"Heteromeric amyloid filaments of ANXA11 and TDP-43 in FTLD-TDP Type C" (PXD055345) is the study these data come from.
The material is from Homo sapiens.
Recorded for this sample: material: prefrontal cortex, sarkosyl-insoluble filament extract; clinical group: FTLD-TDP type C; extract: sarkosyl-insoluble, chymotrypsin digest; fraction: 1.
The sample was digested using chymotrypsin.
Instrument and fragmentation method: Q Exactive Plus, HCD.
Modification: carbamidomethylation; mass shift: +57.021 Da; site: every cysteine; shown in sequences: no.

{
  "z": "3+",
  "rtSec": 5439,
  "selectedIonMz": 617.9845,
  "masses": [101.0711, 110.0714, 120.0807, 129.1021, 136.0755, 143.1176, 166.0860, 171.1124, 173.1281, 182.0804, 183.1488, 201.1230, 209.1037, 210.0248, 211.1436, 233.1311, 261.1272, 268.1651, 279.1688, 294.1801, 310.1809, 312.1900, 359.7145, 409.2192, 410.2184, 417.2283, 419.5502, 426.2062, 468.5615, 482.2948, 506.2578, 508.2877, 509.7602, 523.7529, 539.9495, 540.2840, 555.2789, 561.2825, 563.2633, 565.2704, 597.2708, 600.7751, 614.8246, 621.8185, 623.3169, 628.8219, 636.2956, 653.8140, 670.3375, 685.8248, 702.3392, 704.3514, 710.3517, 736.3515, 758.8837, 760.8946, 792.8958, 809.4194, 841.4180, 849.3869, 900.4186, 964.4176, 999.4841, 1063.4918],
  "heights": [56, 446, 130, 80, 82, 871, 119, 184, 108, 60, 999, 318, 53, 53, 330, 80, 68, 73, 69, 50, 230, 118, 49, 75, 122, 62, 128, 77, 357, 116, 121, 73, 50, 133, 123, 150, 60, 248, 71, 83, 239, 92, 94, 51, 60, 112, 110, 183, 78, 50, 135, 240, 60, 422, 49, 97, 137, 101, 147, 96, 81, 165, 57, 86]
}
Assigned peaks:
y1 +F 166.0860
y2 +L 279.1688
y3 +M(ox) 426.2062
y4 +H 563.2633
y7 +GQT 849.3869
y8 +D 964.4176
y9 +V 1063.4918
y10++ +H 600.7751
y11++ +A 636.2956
y12++ +V 685.8248
y13++ +T 736.3515
y14++ +I 792.8958
y15++ +P 841.4180
y15+++ 561.2825
b2 +GL 171.1124
b3 +P 268.1651
b5 +IT 482.2948
y8-CH4SO 900.4186
y9-CH4SO 999.4841
y13-CH4SO++ 704.3514
y14-CH4SO++ 760.8946
y15-CH4SO++ 809.4194
a2 143.1176
int. PIT-H2O 294.1801
int. PIT 312.1900
int. TVAH 409.2192
Imm-Q 101.0711
Imm-H 110.0714
Imm-F 120.0807
Suggested sequence: GLPITVAHVDGQTHM(ox)LF - 99%
Molecular formula: C83H130N22O24S
Bond coverage: 13 of 16
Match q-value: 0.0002
Source protein: Glutathione S-transferase kappa 1 (GSTK1, Q9Y2Q3)
Location: 182-198
Protein's organism: Homo sapiens
Neutral mass: 1850.932 Da
Order not fixed by the main ion series: G1-L2, G11-T13